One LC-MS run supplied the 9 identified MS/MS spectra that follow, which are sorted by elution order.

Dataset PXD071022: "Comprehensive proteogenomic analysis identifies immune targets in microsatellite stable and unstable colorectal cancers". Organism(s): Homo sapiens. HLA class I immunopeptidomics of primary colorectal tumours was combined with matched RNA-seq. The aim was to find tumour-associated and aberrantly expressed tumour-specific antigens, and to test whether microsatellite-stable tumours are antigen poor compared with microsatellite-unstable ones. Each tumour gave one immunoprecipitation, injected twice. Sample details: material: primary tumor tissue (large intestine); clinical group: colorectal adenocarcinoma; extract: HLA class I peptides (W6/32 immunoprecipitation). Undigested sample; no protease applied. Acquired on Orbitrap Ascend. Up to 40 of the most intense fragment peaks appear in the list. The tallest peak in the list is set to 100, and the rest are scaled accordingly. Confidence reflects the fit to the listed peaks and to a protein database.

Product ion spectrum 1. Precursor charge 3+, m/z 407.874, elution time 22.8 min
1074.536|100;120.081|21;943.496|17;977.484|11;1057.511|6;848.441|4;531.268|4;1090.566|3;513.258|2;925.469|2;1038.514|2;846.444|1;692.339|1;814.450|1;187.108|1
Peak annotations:
692.339,y5
848.441,y6 +R
977.484,y7 +E
1074.536,y8 +P
1057.511,y8-NH3
120.081,F immonium
Suggested sequence: FPERKEREM [almost certain]
Modified residues: none | Calculated mass: 1220.5972 Da | Bonds covered: 4 of 8 | Measured neutral mass: 1220.600 Da

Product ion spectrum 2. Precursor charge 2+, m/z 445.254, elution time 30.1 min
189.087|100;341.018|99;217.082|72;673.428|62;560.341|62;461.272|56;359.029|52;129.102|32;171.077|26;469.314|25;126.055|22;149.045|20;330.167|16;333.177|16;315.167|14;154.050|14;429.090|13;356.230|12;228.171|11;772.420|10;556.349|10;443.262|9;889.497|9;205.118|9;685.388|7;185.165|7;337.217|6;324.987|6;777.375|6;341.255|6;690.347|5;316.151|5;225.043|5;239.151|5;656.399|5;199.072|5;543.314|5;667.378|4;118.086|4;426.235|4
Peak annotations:
118.086,y1 +V
205.118,y2 +S
333.177,y3 +Q
461.272,y4 +K
560.341,y5 +V
673.428,y6 +I
337.217,y6^2+
217.082,b2 +SE
330.167,b3 +I
685.388,b6 +VKQ
772.420,b7 +S
315.167,y3-H2O
316.151,y3-NH3
443.262,y4-H2O
543.314,y5-NH3
656.399,y6-NH3
199.072,b2-H2O
667.378,b6-H2O
189.087,a2
889.497,prec
228.171,int(VK)
341.255,int(IVK)
356.230,int(VKQ)
469.314,int(IVKQ)
Suggested sequence: SEIVKQSV [almost certain]
Modified residues: none | Calculated mass: 888.4916 Da | Bonds covered: 6 of 7 | Measured neutral mass: 888.493 Da

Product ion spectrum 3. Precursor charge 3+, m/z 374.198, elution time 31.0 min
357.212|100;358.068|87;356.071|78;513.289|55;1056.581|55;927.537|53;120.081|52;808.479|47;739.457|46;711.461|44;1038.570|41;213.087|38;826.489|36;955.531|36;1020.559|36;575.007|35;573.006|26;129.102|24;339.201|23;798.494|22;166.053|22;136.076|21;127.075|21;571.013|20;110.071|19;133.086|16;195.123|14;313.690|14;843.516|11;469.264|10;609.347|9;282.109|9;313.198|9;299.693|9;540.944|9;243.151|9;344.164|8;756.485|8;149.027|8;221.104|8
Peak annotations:
166.053,y1 +M[+15.9949]
513.289,b4
313.690,b5^2+ +I
739.457,b6 +L
826.489,b7 +S
955.531,b8 +E
609.347,b5-NH3
808.479,b7-H2O
469.264,b8-H2O^2+
711.461,a6
798.494,a7
927.537,a8
Suggested sequence: RRAEILSEM[+15.9949] [almost certain]
Modified residues: oxidation on M9 | Calculated mass: 1119.5706 Da | Bonds covered: 5 of 8 | Measured neutral mass: 1119.572 Da

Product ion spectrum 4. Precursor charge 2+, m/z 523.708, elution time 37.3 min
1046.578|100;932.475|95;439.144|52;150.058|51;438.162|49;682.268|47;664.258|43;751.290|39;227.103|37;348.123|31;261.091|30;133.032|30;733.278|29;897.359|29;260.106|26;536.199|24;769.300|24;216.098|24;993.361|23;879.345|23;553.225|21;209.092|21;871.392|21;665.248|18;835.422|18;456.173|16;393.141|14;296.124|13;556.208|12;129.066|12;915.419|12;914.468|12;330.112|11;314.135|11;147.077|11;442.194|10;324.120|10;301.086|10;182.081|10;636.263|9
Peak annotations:
150.058,y1 +M
456.173,b4
553.225,b5 +P
682.268,b6 +E
769.300,b7 +S
897.359,b8 +Q
260.106,y2-H2O
261.091,y2-NH3
348.123,y3-NH3
209.092,b2-NH3
324.120,b3-NH3
438.162,b4-H2O
439.144,b4-NH3
536.199,b5-NH3
664.258,b6-H2O
665.248,b6-NH3
751.290,b7-H2O
879.345,b8-H2O
216.098,int(SQ)
227.103,int(PE)
296.124,int(PES-H2O)
314.135,int(PES)
442.194,int(PESQ)
Suggested sequence: QPDDPESQM [almost certain]
Modified residues: none | Calculated mass: 1045.4022 Da | Bonds covered: 5 of 8 | Measured neutral mass: 1045.401 Da

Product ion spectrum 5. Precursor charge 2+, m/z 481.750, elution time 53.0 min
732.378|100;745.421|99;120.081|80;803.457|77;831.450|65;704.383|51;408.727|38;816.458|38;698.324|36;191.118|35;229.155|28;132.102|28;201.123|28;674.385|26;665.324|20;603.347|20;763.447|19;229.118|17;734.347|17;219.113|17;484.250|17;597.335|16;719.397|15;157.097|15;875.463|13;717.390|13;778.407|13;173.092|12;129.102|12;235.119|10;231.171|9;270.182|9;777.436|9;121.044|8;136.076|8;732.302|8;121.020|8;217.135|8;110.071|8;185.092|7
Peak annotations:
132.102,y1 +L
229.155,y2 +P
665.324,y6
778.407,y7 +L
875.463,y8 +P
185.092,b2 +SP
734.347,b7
157.097,a2
270.182,a3
110.071,H immonium
Suggested sequence: SPLPHDSPL [highly likely]
Modified residues: none | Calculated mass: 961.4869 Da | Bonds covered: 5 of 8 | Measured neutral mass: 961.485 Da

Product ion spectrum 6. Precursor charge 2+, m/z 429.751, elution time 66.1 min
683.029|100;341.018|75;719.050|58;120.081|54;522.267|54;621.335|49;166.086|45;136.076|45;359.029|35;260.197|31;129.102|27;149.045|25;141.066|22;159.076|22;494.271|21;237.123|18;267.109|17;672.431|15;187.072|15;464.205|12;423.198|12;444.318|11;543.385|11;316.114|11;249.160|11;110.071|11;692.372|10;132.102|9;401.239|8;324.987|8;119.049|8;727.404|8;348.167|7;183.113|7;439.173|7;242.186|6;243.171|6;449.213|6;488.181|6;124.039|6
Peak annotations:
132.102,y1 +L
260.197,y2 +K
444.318,y4 +AI
543.385,y5 +V
672.431,y6 +E
401.239,y7^2+ +E
187.072,b2 +GE
316.114,b3 +E
727.404,b7
242.186,y2-H2O
243.171,y2-NH3
159.076,a2
Suggested sequence: GEEVAIKL [almost certain]
Modified residues: none | Calculated mass: 857.4858 Da | Bonds covered: 6 of 7 | Measured neutral mass: 857.487 Da

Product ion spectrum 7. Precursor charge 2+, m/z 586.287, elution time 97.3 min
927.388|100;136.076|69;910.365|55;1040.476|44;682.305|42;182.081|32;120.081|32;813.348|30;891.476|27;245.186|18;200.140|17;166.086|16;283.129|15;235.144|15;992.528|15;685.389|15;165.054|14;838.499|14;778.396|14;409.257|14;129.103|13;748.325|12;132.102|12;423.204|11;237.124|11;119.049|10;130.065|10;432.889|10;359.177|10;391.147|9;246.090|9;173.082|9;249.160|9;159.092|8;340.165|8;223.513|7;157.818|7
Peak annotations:
132.102,y1 +L
245.186,y2 +I
423.204,b3 +KYM
682.305,b5 +QM
813.348,b6 +M
927.388,b7 +N
1040.476,b8 +I
910.365,b7-NH3
246.090,int(MN)
359.177,int(MNI)
391.147,int(MQM)
136.076,Y immonium
Suggested sequence: KYMQMMNIL [almost certain]
Modified residues: none | Calculated mass: 1170.5599 Da | Bonds covered: 5 of 8 | Measured neutral mass: 1170.559 Da

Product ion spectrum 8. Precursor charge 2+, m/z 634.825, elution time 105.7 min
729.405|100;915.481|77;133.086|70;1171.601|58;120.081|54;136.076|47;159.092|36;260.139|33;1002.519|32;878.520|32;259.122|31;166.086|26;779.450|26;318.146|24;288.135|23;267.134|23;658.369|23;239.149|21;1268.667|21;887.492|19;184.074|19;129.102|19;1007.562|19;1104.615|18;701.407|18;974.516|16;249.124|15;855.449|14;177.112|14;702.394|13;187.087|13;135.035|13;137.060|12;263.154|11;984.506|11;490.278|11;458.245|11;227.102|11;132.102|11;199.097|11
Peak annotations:
166.086,y1 +F
267.134,y2 +T
490.278,b4
658.369,b6 +PA
729.405,b7 +A
915.481,b8 +W
458.245,b8^2+
1002.519,b9 +S
249.124,y2-H2O
984.506,b9-H2O
701.407,a7
887.492,a8
974.516,a9
120.081,F immonium
136.076,Y immonium
159.092,W immonium
Suggested sequence: RYGLPAAWSTF [almost certain]
Modified residues: none | Calculated mass: 1267.6350 Da | Bonds covered: 6 of 10 | Measured neutral mass: 1267.635 Da

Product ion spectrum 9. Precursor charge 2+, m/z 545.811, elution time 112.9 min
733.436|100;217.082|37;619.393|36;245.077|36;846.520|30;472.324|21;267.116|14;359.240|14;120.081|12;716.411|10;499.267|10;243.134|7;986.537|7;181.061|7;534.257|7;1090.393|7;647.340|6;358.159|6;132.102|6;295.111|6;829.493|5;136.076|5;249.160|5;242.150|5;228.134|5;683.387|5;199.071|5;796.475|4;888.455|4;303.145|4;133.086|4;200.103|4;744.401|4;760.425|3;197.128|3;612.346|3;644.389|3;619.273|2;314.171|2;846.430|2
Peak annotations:
132.102,y1 +L
534.257,b4
647.340,b5 +I
760.425,b6 +L
242.150,y2-H2O
243.134,y2-NH3
314.171,y3-NH3
249.160,a2
136.076,Y immonium
Suggested sequence: LYQEILAQL [highly likely]
Modified residues: none | Calculated mass: 1089.6070 Da | Bonds covered: 4 of 8 | Measured neutral mass: 1089.607 Da
Probably mixed in: DEINFLRAL, charge 2, m/z 545.80; its peaks: b2 245.077, b3 358.159, y3 359.240, y4 472.324, b5 619.273, y5 619.393, y6 733.436, y7 846.520, b7 888.455